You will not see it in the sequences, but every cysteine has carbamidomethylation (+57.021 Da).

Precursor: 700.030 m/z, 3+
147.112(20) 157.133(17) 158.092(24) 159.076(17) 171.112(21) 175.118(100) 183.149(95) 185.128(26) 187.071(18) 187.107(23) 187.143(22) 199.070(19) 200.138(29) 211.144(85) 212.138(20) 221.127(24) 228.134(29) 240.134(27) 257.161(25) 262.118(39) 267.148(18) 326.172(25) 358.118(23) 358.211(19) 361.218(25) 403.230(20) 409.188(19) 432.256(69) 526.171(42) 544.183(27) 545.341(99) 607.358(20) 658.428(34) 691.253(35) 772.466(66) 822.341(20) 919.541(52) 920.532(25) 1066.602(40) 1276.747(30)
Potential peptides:
#1 EGGCGTFIPLFFNLIASVR	99%
Mods: only the fixed ones; Formula: C97H148N24O26S; Share of listed intensity explained: 77%; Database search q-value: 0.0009; Residues whose order the peaks leave open: E1-G2, G3-I8, P9-L10, S17-V18
Annotated peaks: 157.133 internal-IA-28, 158.092 y1-17, 159.076 a2, 175.118 y1, 183.149 internal-IP-28, 185.128 internal-IA, 187.071 b2, 187.107 internal-SV, 200.138 internal-NL-28, 211.144 internal-IP, 228.134 internal-NL, 257.161 y2-17, 262.118 internal-FN, 358.211 internal-FIP, 361.218 y3, 409.188 internal-FFN, 432.256 y4, 544.183 b6-18, 545.341 y5, 658.428 y6, 691.253 b7-18, 772.466 y7, 822.341 b8, 919.541 y8, 1066.602 y9, 1276.747 y11

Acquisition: Digest: trypsin. Precursor fragmentation: HCD.